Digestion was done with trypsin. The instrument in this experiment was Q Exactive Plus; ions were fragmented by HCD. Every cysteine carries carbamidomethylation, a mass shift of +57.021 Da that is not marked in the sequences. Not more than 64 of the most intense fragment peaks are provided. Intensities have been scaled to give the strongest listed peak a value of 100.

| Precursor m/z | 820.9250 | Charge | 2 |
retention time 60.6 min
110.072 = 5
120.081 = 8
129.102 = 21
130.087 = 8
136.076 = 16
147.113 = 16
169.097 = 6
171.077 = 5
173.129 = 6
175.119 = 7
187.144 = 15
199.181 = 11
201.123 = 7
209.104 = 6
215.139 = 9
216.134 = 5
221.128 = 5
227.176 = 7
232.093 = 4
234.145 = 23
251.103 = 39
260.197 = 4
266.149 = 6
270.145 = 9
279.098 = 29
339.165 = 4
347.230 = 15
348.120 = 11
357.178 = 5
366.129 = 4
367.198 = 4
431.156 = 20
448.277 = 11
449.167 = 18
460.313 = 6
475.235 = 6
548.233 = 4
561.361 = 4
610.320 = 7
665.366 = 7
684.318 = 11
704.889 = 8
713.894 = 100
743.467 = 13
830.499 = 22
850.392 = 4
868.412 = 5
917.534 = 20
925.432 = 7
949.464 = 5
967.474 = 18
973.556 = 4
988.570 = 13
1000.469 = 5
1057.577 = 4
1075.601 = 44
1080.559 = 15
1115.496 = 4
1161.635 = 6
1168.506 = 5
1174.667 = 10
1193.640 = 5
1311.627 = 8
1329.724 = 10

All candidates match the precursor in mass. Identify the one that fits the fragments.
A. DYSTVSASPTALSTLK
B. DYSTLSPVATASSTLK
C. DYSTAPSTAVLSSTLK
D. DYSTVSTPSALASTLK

The answer is A. The b and y ion matches total 11 for A, 6 for B, 6 for C and 8 for D.

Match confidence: 0.98
Assigned peaks:
ion	m/z
y1-H2O	129.102
y1-NH3	130.087
imm Y	136.076
y1	147.113
a2	251.103
y2	260.197
internal PTA	270.145
b2	279.098
b3-H2O	348.120
internal ASPT	357.178
b3	366.129
y4	448.277
b4-H2O	449.167
b5-H2O	548.233
y5	561.361
y8	830.499
y9	917.534
y10	988.570
y11	1075.601
y12	1174.667
Probable second peptide in the scan: TLPPATSTEPSVILSK [z=2] - b2 215.139, y2 234.145, y3 347.230, y4 460.313, y7 743.467, y9 973.556, y11 1161.635, y13 1329.724